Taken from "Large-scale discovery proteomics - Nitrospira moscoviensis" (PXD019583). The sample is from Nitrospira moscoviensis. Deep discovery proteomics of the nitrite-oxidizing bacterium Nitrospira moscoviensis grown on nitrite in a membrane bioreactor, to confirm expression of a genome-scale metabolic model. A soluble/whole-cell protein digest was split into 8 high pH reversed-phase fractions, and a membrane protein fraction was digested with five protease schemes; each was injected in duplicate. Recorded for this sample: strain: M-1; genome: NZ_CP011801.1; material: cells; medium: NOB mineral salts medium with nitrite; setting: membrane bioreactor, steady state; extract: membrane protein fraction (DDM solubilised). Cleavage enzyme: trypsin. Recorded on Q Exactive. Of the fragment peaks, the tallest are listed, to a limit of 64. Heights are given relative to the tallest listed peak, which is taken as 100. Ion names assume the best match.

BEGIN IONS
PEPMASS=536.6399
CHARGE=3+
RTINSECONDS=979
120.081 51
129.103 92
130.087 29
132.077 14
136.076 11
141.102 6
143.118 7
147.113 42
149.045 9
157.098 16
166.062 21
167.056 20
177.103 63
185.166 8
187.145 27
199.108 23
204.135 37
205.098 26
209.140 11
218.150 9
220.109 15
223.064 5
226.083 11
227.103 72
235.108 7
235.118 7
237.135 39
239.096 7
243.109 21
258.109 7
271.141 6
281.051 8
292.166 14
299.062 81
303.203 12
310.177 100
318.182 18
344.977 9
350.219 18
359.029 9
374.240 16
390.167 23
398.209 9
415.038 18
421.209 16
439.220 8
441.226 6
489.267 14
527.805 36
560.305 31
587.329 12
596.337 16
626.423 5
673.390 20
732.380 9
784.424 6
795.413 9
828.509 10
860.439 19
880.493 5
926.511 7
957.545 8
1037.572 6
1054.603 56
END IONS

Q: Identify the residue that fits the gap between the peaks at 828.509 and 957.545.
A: Delta = 129.036; match: glutamate (E) (residue mass 129.043).

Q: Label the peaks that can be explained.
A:
120.081  imm(F)
129.103  y1-H2O
130.087  y1-NH3
147.113  y1
177.103  a2
205.098  b2
318.182  b3
350.219  int IVH
527.805  y9^2
587.329  y10-H2O^2
596.337  y10^2
828.509  y7
957.545  y8
1037.572  y9-NH3
1054.603  y9

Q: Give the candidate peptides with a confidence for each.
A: GFIVHPEANRVQIK
How sure: 0.99

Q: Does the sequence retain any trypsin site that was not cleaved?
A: 1 in total, after R10.

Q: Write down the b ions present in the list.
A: b2 and b3.

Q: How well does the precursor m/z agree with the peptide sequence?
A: The calculated m/z is 536.6387, so the error is +2.2 ppm.

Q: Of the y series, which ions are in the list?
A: y1, y7, y8, y9 and y10.